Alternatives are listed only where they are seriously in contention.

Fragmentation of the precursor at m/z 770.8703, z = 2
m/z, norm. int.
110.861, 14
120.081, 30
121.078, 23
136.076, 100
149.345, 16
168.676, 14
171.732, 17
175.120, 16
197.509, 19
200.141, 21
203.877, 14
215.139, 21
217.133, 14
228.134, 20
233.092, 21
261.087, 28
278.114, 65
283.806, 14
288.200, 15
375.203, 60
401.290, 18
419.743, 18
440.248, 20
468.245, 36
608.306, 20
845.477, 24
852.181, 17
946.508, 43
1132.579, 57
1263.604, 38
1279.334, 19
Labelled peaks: immonium Y at 136.08; y1 at 175.12; b2-NH3 at 261.09; b2 at 278.11; y2 at 288.20; y3 at 401.29; y7 at 845.48; y8 at 946.51; y10 at 1132.58; y11 at 1263.60
Best candidate: YNMGETSIEDLIR
Match confidence: very strong, 99%
Modified residues: none; Error: +1.4 ppm; Backbone bonds with an ion: 7 of 12; Neutral mass: 1539.726 Da; Order not fixed by the main ion series: Y1-N2, G4-E5, S7-D10

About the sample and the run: Biological source: Physcomitrium patens. Recorded for this sample: material: protonema; treatment: high light; time: 1 h; mixed genotypes: wild type background (plastid roGFP2 sensor line) and gr1 knockout. Proteolysis was carried out with trypsin. The fragmentation method was HCD, and the measurements were made on Q Exactive.